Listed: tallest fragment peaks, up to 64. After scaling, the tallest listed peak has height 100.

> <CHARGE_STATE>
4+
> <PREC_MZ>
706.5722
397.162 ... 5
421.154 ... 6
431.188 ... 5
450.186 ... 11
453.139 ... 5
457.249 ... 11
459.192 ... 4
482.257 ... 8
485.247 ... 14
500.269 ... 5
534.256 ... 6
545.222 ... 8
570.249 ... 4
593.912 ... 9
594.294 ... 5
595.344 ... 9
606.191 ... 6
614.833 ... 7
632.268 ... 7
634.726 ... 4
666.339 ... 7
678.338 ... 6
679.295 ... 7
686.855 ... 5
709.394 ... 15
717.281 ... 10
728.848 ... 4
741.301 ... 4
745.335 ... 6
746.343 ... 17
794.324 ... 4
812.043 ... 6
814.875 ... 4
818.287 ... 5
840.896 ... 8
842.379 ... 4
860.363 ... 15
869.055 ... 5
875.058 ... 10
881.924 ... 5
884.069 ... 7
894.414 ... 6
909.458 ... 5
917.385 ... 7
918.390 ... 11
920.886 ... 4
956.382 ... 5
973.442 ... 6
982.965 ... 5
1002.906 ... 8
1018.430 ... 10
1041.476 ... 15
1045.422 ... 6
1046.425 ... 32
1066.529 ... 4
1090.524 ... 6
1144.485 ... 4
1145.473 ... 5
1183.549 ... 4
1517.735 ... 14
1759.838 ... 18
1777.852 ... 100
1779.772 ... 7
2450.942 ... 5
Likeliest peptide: SLFHMEDGEPYC[Carbamidomethyl]EKDYINLFSTK, near certain
Theoretical neutral mass: 2822.2568 Da
Precursor error: +1.0 ppm
Explained intensity: 53%
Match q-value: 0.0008
Source protein: LIM domain-binding protein 3 (LDB3, O75112)
Residues: 646-668
Termini: one end was not made by the enzyme
Order not shown by the fragments: S1-L2, F3-H4, M5-E6, C12-E13, K14-I17, F20-K23
Labelled peaks: y4 at 482.257; y5 at 595.344; y6 at 709.394; y10^2 at 614.833; y12 at 1517.735; y13^2 at 840.896; y14 at 1777.852; y21^3 at 875.058; b4 at 485.247; b6 at 745.335; b7 at 860.363; b8 at 917.385; b8^2 at 459.192; b9 at 1046.425; y14-H2O at 1759.838; y16-H2O^2 at 973.442; b8-H2O^2 at 450.186; a9 at 1018.430; internal PYC[Carbamidomethyl] at 421.154; internal FHME at 545.222

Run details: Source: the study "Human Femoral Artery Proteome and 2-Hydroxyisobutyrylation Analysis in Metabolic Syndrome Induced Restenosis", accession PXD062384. Derived from Homo sapiens. Proteolysis was carried out with trypsin. Analysis was carried out on timsTOF Pro. Fragment peaks have been charge-reduced to 1+ wherever their charge could be determined.